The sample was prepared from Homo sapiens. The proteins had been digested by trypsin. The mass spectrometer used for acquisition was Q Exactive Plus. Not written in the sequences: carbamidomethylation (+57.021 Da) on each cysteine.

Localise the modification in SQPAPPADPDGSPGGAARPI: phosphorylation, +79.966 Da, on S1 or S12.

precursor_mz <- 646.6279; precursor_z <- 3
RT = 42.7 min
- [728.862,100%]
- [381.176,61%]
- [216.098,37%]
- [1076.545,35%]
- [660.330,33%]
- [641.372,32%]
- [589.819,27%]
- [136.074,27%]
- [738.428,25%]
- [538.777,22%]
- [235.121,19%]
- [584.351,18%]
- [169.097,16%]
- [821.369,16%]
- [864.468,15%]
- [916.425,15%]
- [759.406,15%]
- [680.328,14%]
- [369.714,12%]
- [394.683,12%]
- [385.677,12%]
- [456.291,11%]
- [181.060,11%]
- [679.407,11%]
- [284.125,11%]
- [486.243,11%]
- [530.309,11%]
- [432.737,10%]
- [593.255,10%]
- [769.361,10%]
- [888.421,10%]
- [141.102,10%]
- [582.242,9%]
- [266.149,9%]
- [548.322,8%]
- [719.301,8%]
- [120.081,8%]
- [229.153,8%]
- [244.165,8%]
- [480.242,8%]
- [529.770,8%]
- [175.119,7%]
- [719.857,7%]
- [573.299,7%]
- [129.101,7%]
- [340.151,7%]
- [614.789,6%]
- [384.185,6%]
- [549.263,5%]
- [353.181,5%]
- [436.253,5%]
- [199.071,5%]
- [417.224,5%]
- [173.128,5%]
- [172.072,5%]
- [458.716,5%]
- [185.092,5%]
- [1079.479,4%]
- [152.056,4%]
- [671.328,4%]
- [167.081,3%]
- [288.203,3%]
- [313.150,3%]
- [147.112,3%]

Modified at S12: SQPAPPADPDGS(+79.97)PGGAARPI. Agreement with b2 at 216.098, b3 at 313.150 and b4 at 384.185 is found for S12 but not for S1.

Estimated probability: 0.99
Identified fragments: [(141.102, "internal PA-CO"), (169.097, "internal PA"), (199.071, "b2-NH3"), (216.098, "b2"), (229.153, "y2"), (266.149, "internal PAP"), (284.125, "internal PAD"), (313.150, "b3"), (369.714, "y8++"), (381.176, "internal PPAD"), (384.185, "b4"), (432.737, "y10-H3PO4++"), (456.291, "y4"), (538.777, "y12-H3PO4++"), (549.263, "internal PAPPAD"), (584.351, "y6"), (593.255, "internal PPADPD"), (641.372, "y7"), (680.328, "y15-H3PO4++"), (728.862, "y16-H3PO4++"), (738.428, "y8"), (864.468, "y10-H3PO4"), (1076.545, "y12-H3PO4")]